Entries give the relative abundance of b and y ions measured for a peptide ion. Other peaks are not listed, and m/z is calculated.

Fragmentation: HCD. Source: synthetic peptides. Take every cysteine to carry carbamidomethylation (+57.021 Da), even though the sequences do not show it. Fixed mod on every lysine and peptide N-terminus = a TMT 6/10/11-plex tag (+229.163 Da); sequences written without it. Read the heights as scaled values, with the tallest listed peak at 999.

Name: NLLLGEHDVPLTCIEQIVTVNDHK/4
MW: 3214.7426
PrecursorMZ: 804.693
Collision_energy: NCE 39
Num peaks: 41
257.171 40 y2++
314.684 20 y3++
344.213 30 b1
371.706 40 y4++
376.276 180 y1
421.240 30 y5++
457.297 80 b2
471.764 60 y6++
503.798 160 b7++
513.335 390 y2
521.298 40 y7++
561.311 999 b8++
570.381 170 b3
610.845 360 b9++
628.362 60 y3
659.372 50 b10++
666.029 20 y15+++
683.465 120 b4
706.391 10 y10++
715.914 100 b11++
740.487 80 b5
742.405 200 y4
766.438 40 b12++
841.473 110 y5
842.948 20 y12++
846.453 80 b13++
869.529 270 b6
893.472 20 y13++
902.995 30 b14++
942.521 220 y6
967.516 70 b15++
998.540 40 y15++
1006.588 20 b7
1031.546 30 b16++
1041.589 160 y7
1121.615 110 b8
1137.622 10 b18++
1154.673 60 y8
1220.684 110 b9
1282.732 30 y9
1411.774 40 y10

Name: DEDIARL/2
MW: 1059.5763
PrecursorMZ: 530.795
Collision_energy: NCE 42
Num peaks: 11
132.102 60 y1
288.203 30 y2
345.197 200 b1
359.240 360 y3
465.248 50 b6++
472.324 340 y4
587.351 60 y5
589.267 999 b3
702.351 250 b4
716.394 140 y6
773.388 130 b5

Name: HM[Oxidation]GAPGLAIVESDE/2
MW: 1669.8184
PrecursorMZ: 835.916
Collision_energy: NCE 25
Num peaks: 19
148.060 50 y1
263.087 80 y2
350.119 80 y3
455.244 140 b7++
479.162 150 y4
490.763 999 b8++
547.305 969 b9++
578.230 150 y5
596.839 370 b10++
642.323 270 b4
661.360 649 b11++
704.876 160 b12++
762.390 400 b13++
909.481 140 b7
980.518 140 b8
1029.510 160 y10
1093.603 320 b9
1192.671 180 b10
1321.714 60 b11

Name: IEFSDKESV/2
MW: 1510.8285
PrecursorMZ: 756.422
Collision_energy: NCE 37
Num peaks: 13
343.254 659 b1
472.297 769 b2
589.845 150 b6++
619.365 320 b3
654.366 519 b7++
691.419 999 y4
697.882 240 b8++
706.397 250 b4
806.446 110 y5
821.424 959 b5
893.478 330 y6
1040.546 370 y7
1169.589 529 y8

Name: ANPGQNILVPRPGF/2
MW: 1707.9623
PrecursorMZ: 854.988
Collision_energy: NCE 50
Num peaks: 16
166.086 60 y1
223.108 80 y2
301.207 839 b1
320.160 609 y3
415.250 999 b2
512.303 70 b3
569.324 250 b4
573.314 150 y5
672.383 40 y6
697.383 220 b5
785.467 40 y7
811.426 310 b6
898.551 10 y8
924.510 30 b7
1012.594 10 y9
1294.727 10 y12

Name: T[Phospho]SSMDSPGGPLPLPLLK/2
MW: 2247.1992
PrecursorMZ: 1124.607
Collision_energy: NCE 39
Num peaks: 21
376.276 460 y1
411.184 110 b1
489.360 270 y2
498.216 20 b2
585.248 10 b3
602.444 50 y3
665.937 10 y11++
699.497 999 y4
716.289 30 b4
812.581 40 y5
831.316 140 b5
909.633 470 y6
918.348 30 b6
1022.718 10 y7
1119.770 60 y8
1129.443 40 b9
1176.792 40 y9
1233.813 40 y10
1330.866 90 y11
1339.580 20 b11
1417.898 50 y12

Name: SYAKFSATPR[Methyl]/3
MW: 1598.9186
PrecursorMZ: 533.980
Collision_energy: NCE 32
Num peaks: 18
189.135 290 y1
286.187 120 y2
317.202 160 b1
387.235 40 y3
454.784 280 b4++
458.272 50 y4
480.266 100 b2
525.319 100 y7++
528.318 999 b5++
545.304 110 y5
551.303 60 b3
560.837 150 y8++
571.834 240 b6++
607.353 470 b7++
642.369 180 y9++
657.877 859 b8++
692.373 110 y6
706.403 100 b9++

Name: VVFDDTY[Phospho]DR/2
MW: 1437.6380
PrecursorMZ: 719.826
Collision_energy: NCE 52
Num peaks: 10
175.119 999 y1
290.146 90 y2
329.239 649 b1
428.307 280 b2
533.176 50 y3
575.375 60 b3
634.223 150 y4
690.402 100 b4
749.250 40 y5
805.429 80 b5

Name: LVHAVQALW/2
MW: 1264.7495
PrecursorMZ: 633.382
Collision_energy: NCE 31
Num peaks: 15
205.097 90 y1
318.181 60 y2
325.713 280 b4++
343.254 20 b1
375.247 200 b5++
439.276 999 b6++
442.323 60 b2
474.795 959 b7++
531.337 50 b8++
579.382 100 b3
650.419 170 b4
749.487 220 b5
877.546 80 b6
948.583 90 b7
1061.667 20 b8

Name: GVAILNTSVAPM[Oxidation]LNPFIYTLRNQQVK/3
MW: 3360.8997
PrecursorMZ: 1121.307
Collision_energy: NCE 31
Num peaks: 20
376.276 250 y1
386.260 250 b2
457.297 375 b3
570.381 624 b4
683.465 500 b5
797.508 250 b6
868.506 375 y12++
898.556 250 b7
925.528 125 y13++
985.588 375 b8
1084.656 500 b9
1104.114 874 y16++
1139.633 500 y17++
1155.693 999 b10
1189.167 125 y18++
1232.683 250 y19++
1340.228 375 y21++
1378.800 125 y9
1396.770 375 y22++
1736.006 250 y12

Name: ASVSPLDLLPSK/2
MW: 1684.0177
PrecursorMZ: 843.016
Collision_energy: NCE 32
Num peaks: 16
301.207 190 b1
376.276 140 y1
388.239 210 b2
463.308 30 y2
487.308 290 b3
560.361 999 y3
574.340 390 b4
673.445 110 y4
784.477 30 b6
786.529 160 y5
899.504 210 b7
901.556 40 y6
1012.588 90 b8
1111.692 80 y8
1125.672 120 b9
1198.724 40 y9

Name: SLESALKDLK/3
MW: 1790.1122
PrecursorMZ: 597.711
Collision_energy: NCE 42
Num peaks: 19
317.202 519 b1
376.276 639 y1
430.286 280 b2
481.326 80 y4++
489.360 999 y2
537.868 90 y5++
559.329 390 b3
573.387 120 y6++
594.374 180 b7++
604.387 300 y3
616.903 220 y7++
646.361 270 b4
651.887 549 b8++
681.424 90 y8++
708.429 100 b9++
717.398 300 b5
737.966 190 y9++
830.482 140 b6
961.645 70 y4